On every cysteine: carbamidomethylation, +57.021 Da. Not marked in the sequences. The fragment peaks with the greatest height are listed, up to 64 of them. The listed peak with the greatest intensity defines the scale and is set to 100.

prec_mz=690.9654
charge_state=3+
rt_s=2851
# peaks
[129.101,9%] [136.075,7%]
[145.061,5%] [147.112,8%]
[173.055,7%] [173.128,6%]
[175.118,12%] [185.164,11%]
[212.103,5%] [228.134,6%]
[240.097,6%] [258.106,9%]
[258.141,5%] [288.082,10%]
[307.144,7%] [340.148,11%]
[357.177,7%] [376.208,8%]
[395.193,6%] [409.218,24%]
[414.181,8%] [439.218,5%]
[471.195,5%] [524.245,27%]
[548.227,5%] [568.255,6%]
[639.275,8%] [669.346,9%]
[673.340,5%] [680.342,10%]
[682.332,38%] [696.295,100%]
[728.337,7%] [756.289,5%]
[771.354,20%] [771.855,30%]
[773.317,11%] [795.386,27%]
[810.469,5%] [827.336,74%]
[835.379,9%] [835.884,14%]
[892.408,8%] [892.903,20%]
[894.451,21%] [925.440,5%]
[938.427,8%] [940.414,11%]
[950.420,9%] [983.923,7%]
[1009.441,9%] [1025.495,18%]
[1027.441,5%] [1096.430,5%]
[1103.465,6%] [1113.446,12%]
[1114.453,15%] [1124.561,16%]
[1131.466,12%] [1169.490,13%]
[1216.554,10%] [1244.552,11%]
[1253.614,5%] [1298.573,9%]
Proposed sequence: DGDNQSRPSSSLMGDDFSR
Confidence in the match: very high
Other candidates: none
Modified residues: none | Molecular formula: C81H127N27O35S | Monoisotopic mass: 2069.8709 Da | Share of listed intensity explained: 56% | Backbone bonds with an ion: 13 of 18 | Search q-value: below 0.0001 | From protein: GYF domain-containing protein (TGME49_298610, A0A125YK80) | Protein positions: 872-890 | Taxon: Toxoplasma gondii | Neutral mass: 2069.874 Da | Order not fixed by the main ion series: D1-G2, S6-R7, P8-S10, F17-S18
Identified fragments: [(145.061, "a_2"), (173.055, "b_2"), (175.118, "y_1"), (288.082, "b_3"), (409.218, "y_3"), (524.245, "y_4"), (639.275, "y_5"), (696.295, "y_6"), (756.289, "b_7-NH3"), (771.354, "y_14++"), (771.855, "y_14++ isotope"), (773.317, "b_7"), (827.336, "y_7"), (835.379, "y_15++"), (835.884, "y_15++ isotope"), (892.408, "y_16++"), (940.414, "y_8"), (1009.441, "y_9-H2O"), (1027.441, "y_9"), (1103.465, "a_11"), (1113.446, "b_11-H2O"), (1114.453, "b_11-NH3"), (1131.466, "b_11"), (1216.554, "a_12"), (1244.552, "b_12"), (1298.573, "y_12")]

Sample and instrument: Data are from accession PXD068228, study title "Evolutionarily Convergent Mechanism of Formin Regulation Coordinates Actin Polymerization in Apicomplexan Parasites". organism=Toxoplasma gondii ME49. The sample: strain: ME49; extract: in-gel tryptic digest. The digestion used trypsin. Acquisition was done on Orbitrap Eclipse.